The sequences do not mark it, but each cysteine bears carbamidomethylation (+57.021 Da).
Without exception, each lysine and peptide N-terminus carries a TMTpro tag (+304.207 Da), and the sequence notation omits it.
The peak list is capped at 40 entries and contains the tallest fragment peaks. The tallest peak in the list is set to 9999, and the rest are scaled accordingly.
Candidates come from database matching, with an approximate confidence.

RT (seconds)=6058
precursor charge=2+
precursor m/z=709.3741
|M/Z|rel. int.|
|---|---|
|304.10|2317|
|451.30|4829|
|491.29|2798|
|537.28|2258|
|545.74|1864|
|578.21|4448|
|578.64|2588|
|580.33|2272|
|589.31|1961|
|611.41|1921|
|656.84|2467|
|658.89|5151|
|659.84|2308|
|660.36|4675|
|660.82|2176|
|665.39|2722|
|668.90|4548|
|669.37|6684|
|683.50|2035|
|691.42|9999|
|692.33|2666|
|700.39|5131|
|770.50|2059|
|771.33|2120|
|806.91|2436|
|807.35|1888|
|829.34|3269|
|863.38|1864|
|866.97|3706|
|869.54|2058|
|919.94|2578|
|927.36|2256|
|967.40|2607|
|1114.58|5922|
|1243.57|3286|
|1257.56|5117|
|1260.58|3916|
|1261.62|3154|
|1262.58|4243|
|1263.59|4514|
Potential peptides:
1. WLSFFEER | 95%
Modified residues: only the fixed ones; Molecular formula: C62[13C]7H97N13[15N]2O17; Theoretical neutral mass: 1416.7362 Da; Precursor mass error: -1.8 ppm; From protein: Alanine--tRNA ligase (alaS, A0A291Q3J4); Precursor neutral mass: 1416.734 Da; Order not shown by the fragments: L2-S3, F5-E6
Peak assignments: y2 304.10, y4 580.33, y7 927.36, b1 491.29, b3 691.42, b6 1114.58, b7 1243.57, b5-H2O 967.40, precursor-H2O++ 700.39, b3 isotope 692.33

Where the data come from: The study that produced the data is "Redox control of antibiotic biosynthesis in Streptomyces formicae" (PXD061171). Organism of origin: Streptomyces formicae. Conditions of this sample: material: whole-cell biomass; medium: SFM agar; time: 5 days growth. Proteolysis: trypsin. Tandem mass spectra were obtained on Orbitrap Eclipse by means of CID fragmentation. Fragment m/z values are accurate only to about 0.5.